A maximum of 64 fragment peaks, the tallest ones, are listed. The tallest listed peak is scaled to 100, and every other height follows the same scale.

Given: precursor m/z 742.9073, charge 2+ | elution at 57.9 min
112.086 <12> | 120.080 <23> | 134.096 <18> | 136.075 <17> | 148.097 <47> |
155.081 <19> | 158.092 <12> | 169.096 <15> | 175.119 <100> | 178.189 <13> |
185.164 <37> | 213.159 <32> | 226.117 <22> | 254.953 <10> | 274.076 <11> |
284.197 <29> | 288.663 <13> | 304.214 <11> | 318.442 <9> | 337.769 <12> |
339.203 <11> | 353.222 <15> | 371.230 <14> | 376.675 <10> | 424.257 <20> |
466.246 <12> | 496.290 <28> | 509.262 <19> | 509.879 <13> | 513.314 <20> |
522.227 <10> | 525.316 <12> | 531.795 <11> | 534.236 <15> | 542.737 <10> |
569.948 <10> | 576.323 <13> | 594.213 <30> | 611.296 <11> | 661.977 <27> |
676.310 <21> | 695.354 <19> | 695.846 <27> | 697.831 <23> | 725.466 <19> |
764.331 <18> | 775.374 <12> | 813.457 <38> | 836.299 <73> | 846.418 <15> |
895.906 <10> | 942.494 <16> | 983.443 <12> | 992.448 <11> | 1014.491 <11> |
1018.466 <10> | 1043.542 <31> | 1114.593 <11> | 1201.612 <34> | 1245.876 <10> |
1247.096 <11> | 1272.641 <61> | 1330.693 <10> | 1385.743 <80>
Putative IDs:
#1 (me2)-AIASATEGGSVPQIR (0.90)
Modifications: dimethylation on the N-terminus | Molecular formula: C63H109N19O22 | Calculated mass: 1483.7995 Da | Intensity explained: 46% | Backbone bonds with an ion: 9 of 14 | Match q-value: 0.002 | Source protein: Apoptosis-inducing factor 1, mitochondrial (Aifm1, Q9Z0X1) | Stretches of unproven order: G8-V11, P12-I14
Assignments: 175.119: y(1), 513.314: y(4), 813.457: y(8), 942.494: y(9), 1043.542: y(10), 1114.593: y(11), 1201.612: y(12), 1272.641: y(13), 1385.743: y(14), 213.159: b(2), 284.197: b(3), 371.230: b(4), 158.092: y(1)-NH3, 496.290: y(4)-NH3, 353.222: b(4)-H2O, 424.257: b(5)-H2O, 185.164: a(2), 226.117: int PQ, 339.203: int PQI, 112.086: imm R-NH3

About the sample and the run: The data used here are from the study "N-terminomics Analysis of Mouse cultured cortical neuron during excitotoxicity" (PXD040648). The sample was obtained from Mus musculus. Sample details: strain: C57BL/6; material: primary cortical neurons (embryonic, 7 days in vitro); medium: neurobasal medium with B27; extract: N-terminal peptide enrichment (TAILS); fraction: fraction 1. The peptides come from proteins digested with trypsin. Mass spectrometer LTQ Orbitrap, fragmentation HCD.